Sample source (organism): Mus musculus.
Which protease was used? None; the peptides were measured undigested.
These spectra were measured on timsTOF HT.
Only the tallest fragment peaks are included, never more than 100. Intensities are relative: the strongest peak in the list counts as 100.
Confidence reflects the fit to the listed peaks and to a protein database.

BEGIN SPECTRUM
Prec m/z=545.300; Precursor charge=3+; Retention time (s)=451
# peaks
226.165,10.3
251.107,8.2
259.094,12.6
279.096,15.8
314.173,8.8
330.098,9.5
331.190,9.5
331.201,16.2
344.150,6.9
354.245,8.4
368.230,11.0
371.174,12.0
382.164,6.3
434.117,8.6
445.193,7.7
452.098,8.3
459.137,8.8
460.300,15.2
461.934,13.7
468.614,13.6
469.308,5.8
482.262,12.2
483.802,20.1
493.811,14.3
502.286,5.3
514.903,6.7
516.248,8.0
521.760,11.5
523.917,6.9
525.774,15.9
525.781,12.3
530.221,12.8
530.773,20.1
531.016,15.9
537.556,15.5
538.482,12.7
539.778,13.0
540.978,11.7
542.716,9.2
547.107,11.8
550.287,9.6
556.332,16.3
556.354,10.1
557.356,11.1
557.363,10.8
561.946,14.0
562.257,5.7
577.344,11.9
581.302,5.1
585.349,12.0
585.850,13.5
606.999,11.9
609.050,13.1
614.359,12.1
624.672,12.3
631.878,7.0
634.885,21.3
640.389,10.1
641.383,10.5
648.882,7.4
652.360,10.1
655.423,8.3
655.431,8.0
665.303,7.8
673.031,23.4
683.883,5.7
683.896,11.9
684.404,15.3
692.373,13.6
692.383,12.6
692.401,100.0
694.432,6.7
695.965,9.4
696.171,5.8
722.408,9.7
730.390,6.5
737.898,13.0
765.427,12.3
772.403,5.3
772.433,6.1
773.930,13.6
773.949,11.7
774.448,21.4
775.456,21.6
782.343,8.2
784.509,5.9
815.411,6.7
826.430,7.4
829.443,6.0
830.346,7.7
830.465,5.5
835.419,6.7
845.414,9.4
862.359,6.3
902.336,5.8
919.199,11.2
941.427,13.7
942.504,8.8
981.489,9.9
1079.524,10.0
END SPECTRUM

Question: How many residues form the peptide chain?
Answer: Peptide length = 14 residues.

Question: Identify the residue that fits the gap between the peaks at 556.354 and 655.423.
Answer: Measured gap 99.069 versus residue mass 99.068: a match to valine (V).

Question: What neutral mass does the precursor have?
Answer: By the relation M = (m/z − 1.00728) × 3, M is 1632.878 Da.

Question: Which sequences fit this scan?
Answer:
1. SYDVEEKKVPKPKS - 99%

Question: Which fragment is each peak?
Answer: 692.401: y12++, 634.885: y11++, 530.773: b9-H2O++, 331.201: y3, 461.934: y12+++, 692.373: b12-NH3++, 773.930: y13++, 585.850: y10++ isotope, 539.778: b9++, 765.427: y13-NH3++, 585.349: y10++, 556.354: y5, 652.360: b11++, 314.173: y3-NH3, 655.423: y6, 251.107: b2, 344.150: internal DVE, 683.883: y12-NH3++